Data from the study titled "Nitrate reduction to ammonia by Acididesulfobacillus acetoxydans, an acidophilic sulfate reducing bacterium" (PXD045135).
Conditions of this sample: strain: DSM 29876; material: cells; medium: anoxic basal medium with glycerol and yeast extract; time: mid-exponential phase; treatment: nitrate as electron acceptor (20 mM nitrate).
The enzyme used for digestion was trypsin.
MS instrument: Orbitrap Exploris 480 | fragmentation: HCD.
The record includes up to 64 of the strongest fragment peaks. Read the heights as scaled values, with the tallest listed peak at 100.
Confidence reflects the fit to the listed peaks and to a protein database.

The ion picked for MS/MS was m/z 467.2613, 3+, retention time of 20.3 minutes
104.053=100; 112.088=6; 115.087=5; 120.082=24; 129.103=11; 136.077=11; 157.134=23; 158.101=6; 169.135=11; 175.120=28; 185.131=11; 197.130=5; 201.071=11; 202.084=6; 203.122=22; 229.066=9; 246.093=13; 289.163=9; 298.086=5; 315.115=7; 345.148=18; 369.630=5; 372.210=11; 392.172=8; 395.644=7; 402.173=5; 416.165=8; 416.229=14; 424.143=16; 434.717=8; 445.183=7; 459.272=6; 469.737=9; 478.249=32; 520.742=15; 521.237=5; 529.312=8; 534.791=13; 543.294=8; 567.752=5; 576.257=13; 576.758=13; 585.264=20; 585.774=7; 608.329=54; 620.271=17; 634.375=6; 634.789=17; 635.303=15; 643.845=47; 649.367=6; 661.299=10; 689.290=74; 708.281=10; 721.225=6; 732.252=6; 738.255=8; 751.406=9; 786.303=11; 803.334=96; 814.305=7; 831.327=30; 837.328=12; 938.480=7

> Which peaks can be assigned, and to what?
112.088 imm R-NH3; 120.082 imm F; 157.134 a2+; 175.120 y1+; 185.131 b2+; 372.210 y6++; 469.737 y8-NH3++; 478.249 y8++; 534.791 y9++; 608.329 y10++; 643.845 y11++

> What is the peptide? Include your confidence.
- IAFLPDRGHFAR, almost certain, 99%

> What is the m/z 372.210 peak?
The peak at m/z 372.210 is y6++: the last 6 residues (RGHFAR), charge 2+.

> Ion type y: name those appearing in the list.
y1, y6, y8, y9, y10 and y11.